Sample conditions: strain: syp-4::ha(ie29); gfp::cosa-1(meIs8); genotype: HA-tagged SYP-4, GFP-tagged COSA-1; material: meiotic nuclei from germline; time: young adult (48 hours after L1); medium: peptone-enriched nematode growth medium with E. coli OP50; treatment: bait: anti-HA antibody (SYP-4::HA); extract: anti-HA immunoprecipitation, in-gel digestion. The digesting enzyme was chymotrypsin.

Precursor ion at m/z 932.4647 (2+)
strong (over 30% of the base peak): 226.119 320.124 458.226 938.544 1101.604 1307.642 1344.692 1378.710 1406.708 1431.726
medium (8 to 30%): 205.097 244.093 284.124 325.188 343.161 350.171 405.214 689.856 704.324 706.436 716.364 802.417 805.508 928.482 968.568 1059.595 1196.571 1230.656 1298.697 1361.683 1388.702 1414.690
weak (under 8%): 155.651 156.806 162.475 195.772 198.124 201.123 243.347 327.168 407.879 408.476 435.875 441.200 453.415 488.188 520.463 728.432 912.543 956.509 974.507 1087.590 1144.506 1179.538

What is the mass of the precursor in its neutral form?
M = (m/z − 1.00728) × 2 = 1862.915 Da.

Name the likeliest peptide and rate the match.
{"FGDLSNEYPRKVPQVD": 0.99}

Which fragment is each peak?
320.124 = b3; 226.119 = int(PQ); 1378.710 = a12; 938.544 = y8; 458.226 = y4; 1406.708 = b12; 1307.642 = b11; 1101.604 = y9; 1344.692 = y11; 1431.726 = y12; 325.188 = int(VPQ); 1230.656 = y10; 205.097 = b2; 1388.702 = b12-H2O; 1414.690 = y12-NH3; 706.436 = int(PRKVPQ); 716.364 = y12^2; 343.161 = y3-H2O; 244.093 = int(NE); 1179.538 = b10; 198.124 = int(PQ-CO); 201.123 = int(LS); 441.200 = y4-NH3